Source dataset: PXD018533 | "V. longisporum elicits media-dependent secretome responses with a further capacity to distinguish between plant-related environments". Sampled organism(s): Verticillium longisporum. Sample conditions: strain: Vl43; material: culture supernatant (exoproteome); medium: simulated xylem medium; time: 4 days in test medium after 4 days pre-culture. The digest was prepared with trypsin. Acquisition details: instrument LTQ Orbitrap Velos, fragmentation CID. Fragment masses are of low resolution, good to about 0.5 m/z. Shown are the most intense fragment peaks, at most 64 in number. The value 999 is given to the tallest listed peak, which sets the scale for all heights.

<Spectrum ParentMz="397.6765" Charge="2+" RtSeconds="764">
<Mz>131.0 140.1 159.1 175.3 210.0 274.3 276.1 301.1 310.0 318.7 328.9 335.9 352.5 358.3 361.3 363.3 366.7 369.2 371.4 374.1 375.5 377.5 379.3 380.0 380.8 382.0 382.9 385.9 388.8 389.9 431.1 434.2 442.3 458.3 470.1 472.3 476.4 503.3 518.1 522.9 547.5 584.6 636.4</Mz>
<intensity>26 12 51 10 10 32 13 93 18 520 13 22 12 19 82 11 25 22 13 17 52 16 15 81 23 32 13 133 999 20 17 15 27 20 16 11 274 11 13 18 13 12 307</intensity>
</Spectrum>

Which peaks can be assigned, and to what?
y2 +VR	274.3
y3 +S	361.3
y4 +D	476.4
y5 +C[+57.0215]	636.4
y5²⁺	318.7
y6²⁺ +T	369.2
b2 +GT	159.1
b3-H2O	301.1
a2	131.0
prec-H2O²⁺	388.8

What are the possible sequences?
GTC[+57.0215]DSVR - very high

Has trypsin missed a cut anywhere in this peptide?
No site was missed.

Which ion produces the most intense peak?
mz=388.8; ion=prec-H2O²⁺; description=the whole peptide after loss of water

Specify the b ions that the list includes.
b2.